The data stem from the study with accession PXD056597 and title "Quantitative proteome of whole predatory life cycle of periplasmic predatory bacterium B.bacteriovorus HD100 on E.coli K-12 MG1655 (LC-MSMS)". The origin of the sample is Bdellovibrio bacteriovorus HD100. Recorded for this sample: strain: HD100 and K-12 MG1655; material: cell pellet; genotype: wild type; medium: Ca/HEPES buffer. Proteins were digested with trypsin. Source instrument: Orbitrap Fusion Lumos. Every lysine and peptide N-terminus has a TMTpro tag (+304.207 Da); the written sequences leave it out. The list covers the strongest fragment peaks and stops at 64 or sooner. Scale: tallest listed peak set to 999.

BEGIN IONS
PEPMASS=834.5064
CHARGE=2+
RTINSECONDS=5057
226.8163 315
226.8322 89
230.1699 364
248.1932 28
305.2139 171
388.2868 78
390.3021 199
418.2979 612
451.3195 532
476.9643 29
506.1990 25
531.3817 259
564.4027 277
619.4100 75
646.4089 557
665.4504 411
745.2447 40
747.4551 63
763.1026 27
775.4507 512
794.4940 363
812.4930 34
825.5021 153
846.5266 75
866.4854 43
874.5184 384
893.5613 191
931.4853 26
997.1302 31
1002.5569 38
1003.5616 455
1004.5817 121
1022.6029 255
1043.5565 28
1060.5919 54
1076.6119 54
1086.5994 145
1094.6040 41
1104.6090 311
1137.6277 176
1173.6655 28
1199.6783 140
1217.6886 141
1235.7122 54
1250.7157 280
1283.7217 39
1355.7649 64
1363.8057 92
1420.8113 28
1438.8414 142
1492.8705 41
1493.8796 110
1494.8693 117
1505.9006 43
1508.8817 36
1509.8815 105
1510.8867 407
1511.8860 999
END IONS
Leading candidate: LLDEVETLK (very strong, 99%)
Modified residues: only the fixed ones | Elemental formula: C63[13C]14H132N12[15N]4O23 | Monoisotopic mass: 1667.0002 Da | Backbone bonds with an ion: 8 of 8 | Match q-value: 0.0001 | Protein: Chromosome partition protein Smc (smc, Q6MNS9) | Location: 890-898 | Neutral mass: 1666.998 Da | Order taken from the database: none
What each peak is: 451.3195 -> y1 | 564.4027 -> y2 | 665.4504 -> y3 | 794.4940 -> y4 | 893.5613 -> y5 | 1022.6029 -> y6 | 1137.6277 -> y7 | 1250.7157 -> y8 | 418.2979 -> b1 | 531.3817 -> b2 | 646.4089 -> b3 | 775.4507 -> b4 | 874.5184 -> b5 | 1003.5616 -> b6 | 1104.6090 -> b7 | 1217.6886 -> b8 | 1086.5994 -> b7-H2O | 1199.6783 -> b8-H2O | 390.3021 -> a1 | 747.4551 -> a4 | 846.5266 -> a5 | 1076.6119 -> a7 | 825.5021 -> p-H2O++ | 305.2139 -> cleaved tag